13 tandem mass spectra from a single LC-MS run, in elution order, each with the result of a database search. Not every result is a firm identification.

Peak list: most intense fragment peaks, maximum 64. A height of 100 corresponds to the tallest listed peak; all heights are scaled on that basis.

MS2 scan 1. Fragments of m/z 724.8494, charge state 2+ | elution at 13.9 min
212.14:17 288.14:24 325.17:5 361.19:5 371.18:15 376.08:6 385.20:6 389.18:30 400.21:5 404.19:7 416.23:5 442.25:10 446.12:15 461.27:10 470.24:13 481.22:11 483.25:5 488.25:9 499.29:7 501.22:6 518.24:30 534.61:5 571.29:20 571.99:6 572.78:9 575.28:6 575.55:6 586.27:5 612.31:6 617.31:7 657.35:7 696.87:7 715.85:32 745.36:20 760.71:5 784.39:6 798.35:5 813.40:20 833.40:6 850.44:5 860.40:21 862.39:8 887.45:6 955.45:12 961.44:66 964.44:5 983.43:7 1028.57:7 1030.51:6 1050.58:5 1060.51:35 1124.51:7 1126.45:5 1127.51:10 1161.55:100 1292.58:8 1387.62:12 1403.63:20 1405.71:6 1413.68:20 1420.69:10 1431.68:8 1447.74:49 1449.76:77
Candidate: K(fo)MTVTDQVNC(cam)PK
How sure: probable
PTMs: formylation on K1 and carbamidomethylation on C10
Error: +3.0 ppm
Explained intensity: 49%
Bond coverage: 9 of 11
Precursor neutral mass: 1447.684 Da
Assigned peaks:
1161.55,y10
961.44,y8
1060.51,y9
715.85,parent-H2O^2
518.24,y4
389.18,b3
288.14,b2
860.40,y7
745.36,y6
571.29,b5-H2O
371.18,b3-H2O
470.24,b4-H2O
481.22,y8^2
488.25,b4
1292.58,y11
617.31,y5
404.19,y3
501.22,y4-NH3
361.19,a3

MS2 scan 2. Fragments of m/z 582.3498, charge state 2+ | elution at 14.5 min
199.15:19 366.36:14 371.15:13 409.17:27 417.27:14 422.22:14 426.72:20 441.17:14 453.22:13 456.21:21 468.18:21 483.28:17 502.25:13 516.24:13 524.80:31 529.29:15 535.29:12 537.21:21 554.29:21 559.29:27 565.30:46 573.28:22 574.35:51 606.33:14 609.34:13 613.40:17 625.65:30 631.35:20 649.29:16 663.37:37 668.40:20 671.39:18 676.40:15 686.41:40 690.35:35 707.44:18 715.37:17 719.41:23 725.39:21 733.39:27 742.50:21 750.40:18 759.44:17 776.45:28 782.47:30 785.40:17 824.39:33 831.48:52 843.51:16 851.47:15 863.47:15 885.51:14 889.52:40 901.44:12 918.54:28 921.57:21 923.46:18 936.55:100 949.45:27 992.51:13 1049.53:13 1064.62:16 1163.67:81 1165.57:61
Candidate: VQH(cam)IQLLQK
How sure: probable
PTMs: carbamidomethylation on H3
Error: +2.4 ppm
Explained intensity: 16%
Bond coverage: 7 of 8
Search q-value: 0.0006
Precursor neutral mass: 1162.685 Da
Assigned peaks:
936.55,y7
889.52,b7
663.37,b5
776.45,b6
1064.62,y8
422.22,b3
535.29,b4

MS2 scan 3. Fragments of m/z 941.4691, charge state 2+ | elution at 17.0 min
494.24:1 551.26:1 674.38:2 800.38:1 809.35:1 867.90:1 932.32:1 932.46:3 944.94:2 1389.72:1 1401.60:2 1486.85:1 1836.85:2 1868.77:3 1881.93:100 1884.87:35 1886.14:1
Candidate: HEQVGGPSLTSDLQAQSK
How sure: uncertain
Precursor neutral mass: 1880.924 Da
Assigned peaks:
1881.93,parent
932.46,parent-H2O^2
674.38,y6
494.24,b4
551.26,b5

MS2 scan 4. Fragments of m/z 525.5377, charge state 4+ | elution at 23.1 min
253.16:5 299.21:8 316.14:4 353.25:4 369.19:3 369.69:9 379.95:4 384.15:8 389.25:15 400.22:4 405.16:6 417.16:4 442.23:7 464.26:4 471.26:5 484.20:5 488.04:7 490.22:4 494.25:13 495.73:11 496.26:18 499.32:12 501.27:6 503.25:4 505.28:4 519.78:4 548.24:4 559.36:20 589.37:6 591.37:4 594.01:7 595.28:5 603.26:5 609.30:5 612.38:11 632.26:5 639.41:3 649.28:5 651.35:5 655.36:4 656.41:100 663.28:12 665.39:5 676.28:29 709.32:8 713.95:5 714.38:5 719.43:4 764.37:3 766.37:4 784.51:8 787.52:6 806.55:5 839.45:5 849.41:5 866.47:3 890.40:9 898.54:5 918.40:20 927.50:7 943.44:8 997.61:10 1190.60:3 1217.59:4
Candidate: (cam)-HSHAGELEALGGVKPAVLTR
How sure: outside chance
Alternative assignments: HSH(cam)AGELEALGGVKPAVLTR (outside chance); H(cam)SHAGELEALGGVKPAVLTR (outside chance)
These differ only in where the modification sits.
Precursor neutral mass: 2098.122 Da
Assigned peaks (best match):
656.41,y6
676.28,b6
918.40,b8
559.36,y5
389.25,y3
499.32,y10^2
997.61,y10
784.51,y7
591.37,y12^2
490.22,b4

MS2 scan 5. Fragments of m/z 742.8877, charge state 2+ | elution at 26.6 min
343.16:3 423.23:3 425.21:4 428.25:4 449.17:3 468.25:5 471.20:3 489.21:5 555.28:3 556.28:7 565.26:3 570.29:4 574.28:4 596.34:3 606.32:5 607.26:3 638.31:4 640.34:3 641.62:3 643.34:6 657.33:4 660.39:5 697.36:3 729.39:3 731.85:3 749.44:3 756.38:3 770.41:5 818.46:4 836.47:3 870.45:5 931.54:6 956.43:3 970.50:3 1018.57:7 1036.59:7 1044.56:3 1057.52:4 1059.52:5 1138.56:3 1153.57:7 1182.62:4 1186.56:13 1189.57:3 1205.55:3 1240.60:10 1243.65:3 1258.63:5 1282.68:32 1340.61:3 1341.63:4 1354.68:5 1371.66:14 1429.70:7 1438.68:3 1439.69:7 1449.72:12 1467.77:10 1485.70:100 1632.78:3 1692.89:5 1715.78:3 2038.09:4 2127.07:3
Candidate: LK(cam)EGMLSIMSYR
How sure: outside chance
Alternative assignments: (cam)-LKEGMLSIMSYR (outside chance)
These differ only in where the modification sits.
Precursor neutral mass: 1483.761 Da
Assigned peaks (best match):
1371.66,y11
1186.56,y10
468.25,b4-NH3
428.25,b3
1057.52,y9
425.21,y3
729.39,b6
756.38,y6

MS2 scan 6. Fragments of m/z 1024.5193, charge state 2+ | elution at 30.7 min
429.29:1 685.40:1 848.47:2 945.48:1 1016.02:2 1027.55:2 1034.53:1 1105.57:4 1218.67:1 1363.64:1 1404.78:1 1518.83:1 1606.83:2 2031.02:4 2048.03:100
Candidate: ASQ(-nh3)SISSWLAWYQQKPGK
How sure: outside chance
Precursor neutral mass: 2047.024 Da
Assigned peaks:
2048.03,parent
1105.57,y9
848.47,y7
1016.02,parent-NH3^2
1363.64,b12
945.48,y16^2
1218.67,y10
1034.53,y8
429.29,y4
685.40,y6

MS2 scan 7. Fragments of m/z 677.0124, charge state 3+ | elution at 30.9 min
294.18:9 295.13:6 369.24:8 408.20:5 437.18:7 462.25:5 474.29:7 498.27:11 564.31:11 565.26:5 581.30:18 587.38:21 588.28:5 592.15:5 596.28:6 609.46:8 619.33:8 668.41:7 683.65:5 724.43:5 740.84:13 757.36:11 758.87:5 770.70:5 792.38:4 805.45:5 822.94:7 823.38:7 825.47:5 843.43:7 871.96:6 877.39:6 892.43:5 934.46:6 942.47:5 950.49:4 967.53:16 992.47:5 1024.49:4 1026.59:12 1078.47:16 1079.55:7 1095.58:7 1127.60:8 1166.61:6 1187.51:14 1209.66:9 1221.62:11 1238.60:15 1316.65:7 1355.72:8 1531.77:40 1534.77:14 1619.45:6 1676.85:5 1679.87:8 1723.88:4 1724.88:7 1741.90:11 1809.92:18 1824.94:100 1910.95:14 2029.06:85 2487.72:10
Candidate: GFT(-h2o)PLYMAAQENHLEVVK
How sure: probable
PTMs: dehydration on T3
Error: +0.7 ppm
Explained intensity: 42%
Bond coverage: 12 of 17
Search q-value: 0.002
Precursor neutral mass: 2028.015 Da
Assigned peaks:
1824.94,y16
1531.77,y13
587.38,y5
581.30,y15^3
967.53,y8
498.27,b5
1741.90,y15
294.18,int T(-h2o)PL
619.33,y11^2
1095.58,y9
1724.88,y15-NH3
822.94,y14^2
437.18,int YMAA
474.29,y4
1166.61,y10
934.46,b9
892.43,b16^2
724.43,y6
1723.88,y15-H2O
792.38,b7
950.49,y8-NH3

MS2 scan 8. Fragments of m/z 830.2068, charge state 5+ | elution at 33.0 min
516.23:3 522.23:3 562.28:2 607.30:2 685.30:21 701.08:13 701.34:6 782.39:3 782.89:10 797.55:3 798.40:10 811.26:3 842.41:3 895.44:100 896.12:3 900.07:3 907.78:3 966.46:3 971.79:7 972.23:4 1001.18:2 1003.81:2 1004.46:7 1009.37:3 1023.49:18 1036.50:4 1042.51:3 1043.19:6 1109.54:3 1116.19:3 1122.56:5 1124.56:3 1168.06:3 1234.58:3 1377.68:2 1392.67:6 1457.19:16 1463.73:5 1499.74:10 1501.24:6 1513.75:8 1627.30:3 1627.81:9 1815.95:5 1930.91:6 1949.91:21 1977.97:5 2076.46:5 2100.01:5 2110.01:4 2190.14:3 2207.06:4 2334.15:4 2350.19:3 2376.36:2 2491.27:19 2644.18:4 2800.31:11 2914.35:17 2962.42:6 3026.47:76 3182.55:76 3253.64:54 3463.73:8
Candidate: unknown
Precursor neutral mass: 4145.998 Da

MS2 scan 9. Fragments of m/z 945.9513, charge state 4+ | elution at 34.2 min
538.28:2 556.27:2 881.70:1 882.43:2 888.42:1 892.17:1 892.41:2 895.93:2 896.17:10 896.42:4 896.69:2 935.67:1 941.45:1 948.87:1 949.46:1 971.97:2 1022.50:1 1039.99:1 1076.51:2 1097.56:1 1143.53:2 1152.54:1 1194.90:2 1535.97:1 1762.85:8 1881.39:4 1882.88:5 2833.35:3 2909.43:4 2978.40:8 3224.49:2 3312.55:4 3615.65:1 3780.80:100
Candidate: SLGPNSC(cam)SAN(deam)GPGLYLIHGPNLYC(cam)YSDVEKLNAAK
How sure: outside chance
Alternative assignments: SLGPNSC(cam)SANGPGLYLIHGPNLYC(cam)YSDVEKLN(deam)AAK (outside chance)
These differ only in where the modification sits.
Precursor neutral mass: 3779.776 Da
Assigned peaks (best match):
3780.80,parent
3312.55,y30
895.93,y33^4
556.27,b6
1022.50,y28^3
1039.99,y18^2
941.45,parent-H2O^4

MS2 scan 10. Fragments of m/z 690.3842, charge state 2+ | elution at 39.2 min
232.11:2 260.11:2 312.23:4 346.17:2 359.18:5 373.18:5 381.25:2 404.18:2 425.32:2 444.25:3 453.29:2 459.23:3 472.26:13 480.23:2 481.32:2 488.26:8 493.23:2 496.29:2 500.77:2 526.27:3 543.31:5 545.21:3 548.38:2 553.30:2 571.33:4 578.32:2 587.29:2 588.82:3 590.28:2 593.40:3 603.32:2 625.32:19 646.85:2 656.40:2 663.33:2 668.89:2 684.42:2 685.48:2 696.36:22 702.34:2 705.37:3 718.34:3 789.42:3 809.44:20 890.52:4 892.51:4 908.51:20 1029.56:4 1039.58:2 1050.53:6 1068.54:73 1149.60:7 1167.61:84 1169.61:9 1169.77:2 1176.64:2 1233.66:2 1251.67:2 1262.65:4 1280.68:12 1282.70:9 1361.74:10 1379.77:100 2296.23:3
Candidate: VLVC(cam)VLAHHFGK
How sure: secure
PTMs: carbamidomethylation on C4
Error: -0.4 ppm
Explained intensity: 74%
Bond coverage: 11 of 11
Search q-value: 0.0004
Precursor neutral mass: 1378.754 Da
Cleavage: one end was not made by the enzyme
Assigned peaks:
1379.77,parent
1167.61,y10
1068.54,y9
696.36,y6
908.51,y8
809.44,y7
625.32,y5
472.26,b4
1280.68,y11
488.26,y4
1029.56,b9
571.33,b5
312.23,b3
892.51,b8
526.27,y9-NH3^2
588.82,b10^2
493.23,int AHHF
684.42,b6
1233.66,b11
1176.64,b10

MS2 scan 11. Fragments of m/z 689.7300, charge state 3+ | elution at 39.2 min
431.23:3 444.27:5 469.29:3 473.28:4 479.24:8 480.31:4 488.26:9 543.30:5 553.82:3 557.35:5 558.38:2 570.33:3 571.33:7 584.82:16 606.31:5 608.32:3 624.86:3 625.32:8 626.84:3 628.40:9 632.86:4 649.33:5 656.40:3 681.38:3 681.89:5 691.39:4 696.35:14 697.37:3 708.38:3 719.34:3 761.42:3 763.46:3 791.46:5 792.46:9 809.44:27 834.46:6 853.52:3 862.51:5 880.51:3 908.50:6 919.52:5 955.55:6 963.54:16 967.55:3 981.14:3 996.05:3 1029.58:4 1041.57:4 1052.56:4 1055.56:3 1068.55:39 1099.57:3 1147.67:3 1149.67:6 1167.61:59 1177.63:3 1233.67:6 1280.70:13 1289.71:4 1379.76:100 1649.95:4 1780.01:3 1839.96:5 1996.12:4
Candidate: unknown
Precursor neutral mass: 2066.168 Da

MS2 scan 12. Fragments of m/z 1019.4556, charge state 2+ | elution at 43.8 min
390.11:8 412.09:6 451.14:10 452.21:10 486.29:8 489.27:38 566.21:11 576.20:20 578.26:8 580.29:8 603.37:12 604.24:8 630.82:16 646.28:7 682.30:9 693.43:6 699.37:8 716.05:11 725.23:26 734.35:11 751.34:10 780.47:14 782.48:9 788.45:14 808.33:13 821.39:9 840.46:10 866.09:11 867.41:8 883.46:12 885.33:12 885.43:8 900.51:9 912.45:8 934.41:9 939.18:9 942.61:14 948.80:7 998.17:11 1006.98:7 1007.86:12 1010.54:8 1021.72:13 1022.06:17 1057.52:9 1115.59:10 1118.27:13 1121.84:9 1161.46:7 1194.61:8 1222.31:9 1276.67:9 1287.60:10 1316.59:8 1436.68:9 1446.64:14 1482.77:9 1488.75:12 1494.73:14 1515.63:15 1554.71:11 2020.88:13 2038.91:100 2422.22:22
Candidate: GC(cam)N(deam)GGFMTTAFQYIIDNK
How sure: uncertain
Precursor neutral mass: 2036.897 Da
Assigned peaks:
489.27,y4
725.23,b7
1194.61,y10-H2O
390.11,b4

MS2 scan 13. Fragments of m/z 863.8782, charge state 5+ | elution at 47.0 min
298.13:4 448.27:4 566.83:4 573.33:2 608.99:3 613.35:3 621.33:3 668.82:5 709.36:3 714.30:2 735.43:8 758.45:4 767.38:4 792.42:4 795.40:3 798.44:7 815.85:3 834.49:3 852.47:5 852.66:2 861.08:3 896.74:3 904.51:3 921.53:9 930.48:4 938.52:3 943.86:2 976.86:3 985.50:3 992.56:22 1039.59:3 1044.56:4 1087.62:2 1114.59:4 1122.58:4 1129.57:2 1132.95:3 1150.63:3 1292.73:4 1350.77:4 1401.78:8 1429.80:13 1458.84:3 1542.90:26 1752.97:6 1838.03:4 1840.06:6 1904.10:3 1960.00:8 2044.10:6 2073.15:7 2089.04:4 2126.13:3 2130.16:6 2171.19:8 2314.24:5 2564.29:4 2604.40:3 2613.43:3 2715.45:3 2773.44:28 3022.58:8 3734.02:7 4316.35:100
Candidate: LLSHC(cam)LLVTLAAHLPAEFTPAVHASLDK(cam)FLASVSTVLTSK
How sure: outside chance
Alternative assignments: LLSHC(cam)LLVTLAAHLPAEFTPAVHASLD(cam)KFLASVSTVLTSK (outside chance)
These differ only in where the modification sits.
Precursor neutral mass: 4314.355 Da
Assigned peaks (best match):
2773.44,y26
1542.90,b14
992.56,y10
1429.80,b13
921.53,y9
735.43,y7
1752.97,y16
566.83,b10-H2O^2
1044.56,b19^2
1292.73,b12
448.27,y4
834.49,y8
904.51,y9-NH3
1087.62,y11-H2O

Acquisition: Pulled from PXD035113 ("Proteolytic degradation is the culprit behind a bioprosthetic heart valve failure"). The sample material stems from Homo sapiens. For digestion, trypsin was used. These spectra were measured on maXis.